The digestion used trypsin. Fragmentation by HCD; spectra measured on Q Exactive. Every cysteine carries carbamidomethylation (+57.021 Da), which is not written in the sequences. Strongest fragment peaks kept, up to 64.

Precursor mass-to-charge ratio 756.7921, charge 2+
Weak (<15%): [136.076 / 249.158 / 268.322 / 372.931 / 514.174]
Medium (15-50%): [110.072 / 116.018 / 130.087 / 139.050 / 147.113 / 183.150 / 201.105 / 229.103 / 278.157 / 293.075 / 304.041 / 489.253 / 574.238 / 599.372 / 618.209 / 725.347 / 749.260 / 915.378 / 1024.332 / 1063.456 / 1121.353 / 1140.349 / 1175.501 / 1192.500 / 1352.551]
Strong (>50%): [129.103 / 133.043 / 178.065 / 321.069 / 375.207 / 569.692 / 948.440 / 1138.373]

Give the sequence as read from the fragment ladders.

The 2+ precursor ion, m/z 756.7921, has neutral mass 1511.570 Da.

y ions, from the C-terminus, starting at water plus a proton (19.018):
y1 147.113: +128.095 = K
y2 278.157: +131.044 = M
y3 375.207: +97.050 = P
y4 489.253: +114.046 = N
y? 948.440: +459.187 = an unread stretch
y? 1063.456: +115.016 = D
y? 1192.500: +129.044 = E
Delta mass, final y ion to intact peptide (MH+): 320.08 = a gap consistent with C(+57.02) + C(+57.02)

b ions in order from the N-terminus, measured from a proton (1.007):
b2 321.069: +320.062 = a gap consistent with C(+57.02) + C(+57.02)
b? 1024.332: +703.263 = an unread stretch
b? 1138.373: +114.041 = N
Taking water and the last b ion from MH+ leaves 356.19 = an unread stretch

Partial sequence: [gap 320.062]ED[gap 459.187]NPMK.

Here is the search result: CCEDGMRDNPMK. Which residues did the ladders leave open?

320.062: C(cam)C(cam), 320.061 by calculation
459.187: GMRD, 459.190 by calculation
Its calculated mass is 1511.563 Da, and the precursor gives 1511.570.

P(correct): 99%
Annotation:
y1-H2O: 129.103
y1-NH3: 130.087
a1: 133.043
y1: 147.113
int. PM-CO: 201.105
int. PM: 229.103
y2: 278.157
a2: 293.075
b2: 321.069
y3: 375.207
y4: 489.253
b9++: 569.692
b10++: 618.209
y8: 948.440
b8: 1024.332
y9: 1063.456
b9-NH3: 1121.353
b9: 1138.373
y10-NH3: 1175.501
y10: 1192.500
y11: 1352.551